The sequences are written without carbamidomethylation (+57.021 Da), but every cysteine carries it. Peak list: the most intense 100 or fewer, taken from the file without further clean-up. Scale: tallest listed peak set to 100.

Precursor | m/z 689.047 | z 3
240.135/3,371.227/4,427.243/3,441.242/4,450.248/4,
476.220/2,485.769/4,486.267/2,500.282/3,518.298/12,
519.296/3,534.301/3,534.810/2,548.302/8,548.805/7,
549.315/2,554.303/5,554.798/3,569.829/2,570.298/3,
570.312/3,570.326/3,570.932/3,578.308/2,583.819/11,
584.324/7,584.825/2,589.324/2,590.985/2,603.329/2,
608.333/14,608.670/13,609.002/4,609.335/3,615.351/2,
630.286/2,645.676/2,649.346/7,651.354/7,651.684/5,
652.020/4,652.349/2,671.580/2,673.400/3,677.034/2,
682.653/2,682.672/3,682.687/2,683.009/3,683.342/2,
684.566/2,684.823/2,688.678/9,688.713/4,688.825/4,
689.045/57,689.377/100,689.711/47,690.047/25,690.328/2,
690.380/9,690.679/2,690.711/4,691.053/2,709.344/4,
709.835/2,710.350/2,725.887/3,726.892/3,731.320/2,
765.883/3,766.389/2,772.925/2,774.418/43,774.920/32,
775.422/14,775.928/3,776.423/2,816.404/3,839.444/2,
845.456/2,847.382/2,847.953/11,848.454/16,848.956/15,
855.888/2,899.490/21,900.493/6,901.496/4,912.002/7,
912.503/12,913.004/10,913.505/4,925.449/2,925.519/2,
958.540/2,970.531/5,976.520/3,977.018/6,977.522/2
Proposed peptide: IEKFPMVLHAPENIGLTR, very high, 99%
Modified residues: none | Formula: C94H153N25O25S | Matched intensity: 82% | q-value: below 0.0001 | Observed mass: 2064.119 Da
Ion assignments: [(371.23, "b3"), (441.24, "y8-H2O^2+"), (450.25, "y8^2+"), (485.77, "y9^2+"), (486.27, "y9^2+ isotope"), (500.28, "b4-H2O"), (518.30, "b4"), (519.30, "b4 isotope"), (548.30, "b9^2+"), (548.81, "b9^2+ isotope"), (554.30, "y10^2+"), (578.31, "int PMVLH"), (583.82, "b10^2+"), (584.32, "b10^2+ isotope"), (584.83, "b10^2+ 2nd isotope"), (608.33, "y16^3+"), (608.67, "y16^3+ isotope"), (609.00, "y16^3+ 2nd isotope"), (609.34, "y16^3+ 3rd isotope"), (615.35, "b5"), (649.35, "int PMVLHA"), (651.35, "y17^3+"), (651.68, "y17^3+ isotope"), (652.02, "y17^3+ 2nd isotope"), (652.35, "y17^3+ 3rd isotope"), (673.40, "y6"), (689.05, "p^3+"), (689.38, "p^3+ isotope"), (689.71, "p^3+ 2nd isotope"), (690.05, "p^3+ 3rd isotope"), (725.89, "y13^2+"), (774.42, "y14^2+"), (774.92, "y14^2+ isotope"), (775.42, "y14^2+ 2nd isotope"), (775.93, "y14^2+ 3rd isotope"), (839.44, "y15-NH3^2+"), (845.46, "b7"), (847.95, "y15^2+"), (848.45, "y15^2+ isotope"), (848.96, "y15^2+ 2nd isotope"), (899.49, "y8"), (900.49, "y8 isotope"), (901.50, "y8 2nd isotope"), (912.00, "y16^2+"), (912.50, "y16^2+ isotope"), (913.00, "y16^2+ 2nd isotope"), (913.51, "y16^2+ 3rd isotope"), (958.54, "b8"), (970.53, "y9"), (976.52, "y17^2+"), (977.02, "y17^2+ isotope"), (977.52, "y17^2+ 2nd isotope")]

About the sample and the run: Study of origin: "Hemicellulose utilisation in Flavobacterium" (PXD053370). The sample was taken from Flavobacterium sp. F52. Experimental condition: strain: DSM2064 (UW101); material: whole cells; medium: minimal A medium with xyloglucan. enzyme=trypsin. Measured on Orbitrap Fusion.